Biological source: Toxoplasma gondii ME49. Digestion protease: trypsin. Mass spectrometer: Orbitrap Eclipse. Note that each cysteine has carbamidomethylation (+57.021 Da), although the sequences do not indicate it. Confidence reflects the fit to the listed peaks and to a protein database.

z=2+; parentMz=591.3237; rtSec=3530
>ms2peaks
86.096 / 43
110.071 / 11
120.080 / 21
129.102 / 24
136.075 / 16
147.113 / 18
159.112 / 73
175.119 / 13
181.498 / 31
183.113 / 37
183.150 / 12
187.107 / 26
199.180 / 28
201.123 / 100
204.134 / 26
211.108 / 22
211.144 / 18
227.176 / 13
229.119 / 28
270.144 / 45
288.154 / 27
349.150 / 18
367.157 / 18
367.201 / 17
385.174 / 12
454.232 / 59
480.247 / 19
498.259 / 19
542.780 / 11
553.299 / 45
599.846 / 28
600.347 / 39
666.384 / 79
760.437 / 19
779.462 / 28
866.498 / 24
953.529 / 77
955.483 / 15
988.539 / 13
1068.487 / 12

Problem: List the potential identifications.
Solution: EVSSILVSYGK, probability 0.99

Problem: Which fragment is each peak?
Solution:
86.096: L/I immonium
129.102: y1-H2O
136.075: Y immonium
147.113: y1
187.107: y2-NH3
199.180: internal IL-CO
201.123: a2
204.134: y2
211.108: b2-H2O
227.176: internal IL
229.119: b2
288.154: a3
367.201: y3
385.174: b4-H2O
454.232: y4
498.259: b5-H2O
553.299: y5
666.384: y6
779.462: y7
866.498: y8
953.529: y9

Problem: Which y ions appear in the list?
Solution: y1, y2, y3, y4, y5, y6, y7, y8 and y9.

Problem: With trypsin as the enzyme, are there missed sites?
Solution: None present.

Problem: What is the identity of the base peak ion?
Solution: The peak at m/z 201.123 is the ion a2, which here means the first 2 residues (EV), charge 1+, minus CO.

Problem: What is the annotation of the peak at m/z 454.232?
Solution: Peak at m/z 454.232, assigned y4: the last 4 residues (SYGK), charge 1+.